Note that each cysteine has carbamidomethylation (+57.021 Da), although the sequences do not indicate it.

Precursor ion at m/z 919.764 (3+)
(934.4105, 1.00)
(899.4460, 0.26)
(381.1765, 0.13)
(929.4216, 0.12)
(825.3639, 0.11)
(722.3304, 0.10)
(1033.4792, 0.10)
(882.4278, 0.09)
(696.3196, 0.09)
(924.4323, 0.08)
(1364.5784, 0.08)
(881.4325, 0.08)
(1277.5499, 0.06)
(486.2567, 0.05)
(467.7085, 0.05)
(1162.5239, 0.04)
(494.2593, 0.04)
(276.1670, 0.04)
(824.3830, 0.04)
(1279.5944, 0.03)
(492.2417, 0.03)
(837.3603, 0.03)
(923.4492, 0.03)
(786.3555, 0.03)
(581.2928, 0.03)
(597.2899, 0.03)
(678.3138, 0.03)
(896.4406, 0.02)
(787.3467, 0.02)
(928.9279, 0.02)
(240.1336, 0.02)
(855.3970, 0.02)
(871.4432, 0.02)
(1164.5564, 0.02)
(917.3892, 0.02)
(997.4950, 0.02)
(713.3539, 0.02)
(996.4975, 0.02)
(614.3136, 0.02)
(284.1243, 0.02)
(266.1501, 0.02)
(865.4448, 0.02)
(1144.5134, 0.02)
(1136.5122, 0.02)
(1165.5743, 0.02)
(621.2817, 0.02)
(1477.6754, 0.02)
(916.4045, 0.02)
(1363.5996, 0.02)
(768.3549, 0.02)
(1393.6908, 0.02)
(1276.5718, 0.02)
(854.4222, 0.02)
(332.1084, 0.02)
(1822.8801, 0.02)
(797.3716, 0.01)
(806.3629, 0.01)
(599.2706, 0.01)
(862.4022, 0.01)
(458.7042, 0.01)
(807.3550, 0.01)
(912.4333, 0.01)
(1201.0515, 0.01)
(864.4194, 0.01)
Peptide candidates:
1. EGVQKEDIPPADLSDQ(+0.98)VPDTESETR selected as M+1: 0.90
Modifications: deamidation on Q16 | Theoretical neutral mass: 2755.2672 Da | Intensity explained: 77% | Cleavages seen: 15 of 24 | Species: Homo sapiens | Measured neutral mass: 2756.270 Da (M+1 peak)
Fragment ions: 266.1501 [internal PPA] | 276.1670 [y2] | 284.1243 [internal PAD] | 332.1084 [internal SDQ(+0.98)] | 381.1765 [internal PPAD] | 458.7042 [y8-H2O 2+] | 467.7085 [y8 2+] | 486.2567 [internal KEDI] | 492.2417 [y4] | 494.2593 [internal PPADL] | 581.2928 [internal PPADLS] | 599.2706 [internal PADLSD] | 621.2817 [y5] | 722.3304 [y6] | 768.3549 [b7-H2O] | 786.3555 [b7] | 824.3830 [y22 3+] | 837.3603 [y7] | 862.4022 [b16 2+] | 881.4325 [b8-H2O] | 882.4278 [b8-NH3] | 899.4460 [b8] | 916.4045 [y8-H2O] | 917.3892 [y8-NH3] | 929.4216 [y17 2+] | 934.4105 [y8] | 996.4975 [b9] | 997.4950 [b9 13C] | 1033.4792 [y9] | 1144.5134 [y10-H2O] | 1162.5239 [y10] | 1277.5499 [y11] | 1364.5784 [y12] | 1477.6754 [y13] | 1822.8801 [b17]

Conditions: Species of origin: Homo sapiens. Conditions of this sample: material: depleted plasma; time: baseline; treatment: none (pre-treatment); clinical group: axial spondyloarthritis, non-responder. Digestion: trypsin. Measured on Q Exactive HF.